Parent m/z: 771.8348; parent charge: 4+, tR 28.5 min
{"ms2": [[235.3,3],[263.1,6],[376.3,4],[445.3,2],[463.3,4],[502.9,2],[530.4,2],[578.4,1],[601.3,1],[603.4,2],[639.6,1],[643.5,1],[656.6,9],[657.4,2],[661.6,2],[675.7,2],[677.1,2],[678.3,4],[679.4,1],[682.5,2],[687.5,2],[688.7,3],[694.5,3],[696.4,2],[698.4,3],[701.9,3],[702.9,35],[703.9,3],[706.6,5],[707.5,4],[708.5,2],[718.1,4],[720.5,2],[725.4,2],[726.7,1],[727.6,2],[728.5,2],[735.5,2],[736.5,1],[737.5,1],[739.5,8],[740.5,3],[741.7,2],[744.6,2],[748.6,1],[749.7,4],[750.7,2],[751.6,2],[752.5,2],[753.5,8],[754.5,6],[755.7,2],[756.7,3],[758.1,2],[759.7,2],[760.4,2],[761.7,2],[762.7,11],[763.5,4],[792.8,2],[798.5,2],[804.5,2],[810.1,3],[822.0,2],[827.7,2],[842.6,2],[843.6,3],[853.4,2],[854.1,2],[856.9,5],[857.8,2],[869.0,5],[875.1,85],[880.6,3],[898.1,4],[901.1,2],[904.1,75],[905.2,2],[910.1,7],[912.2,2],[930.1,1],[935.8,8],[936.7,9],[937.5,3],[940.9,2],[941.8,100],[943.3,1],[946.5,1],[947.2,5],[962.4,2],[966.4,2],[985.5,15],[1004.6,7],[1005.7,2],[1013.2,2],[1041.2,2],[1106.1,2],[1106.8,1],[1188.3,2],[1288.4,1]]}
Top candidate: MMLSPDQAADSDHPSSAHSDPESLGGTDTK - 99%
Modifications: none
Share of listed intensity explained: 54%
Cleavages seen: 9 of 29
Fragment ions: 235.3 = a2, 263.1 = b2, 376.3 = b3, 463.3 = b4, 751.6 = y15++, 760.4 = y8-H2O, 843.6 = y17++, 875.1 = y26+++, 904.1 = y27+++, 912.2 = y18++, 941.8 = y28+++, 985.5 = y29+++, 1004.6 = y10, 1005.7 = y10 M+1, 1013.2 = y20++, 1041.2 = b20++

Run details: The mass spectrometer used was Orbitrap Fusion ETD, with CID as the fragmentation method. Fragment tolerance: 0.5 m/z. Origin: chemical peptide synthesis.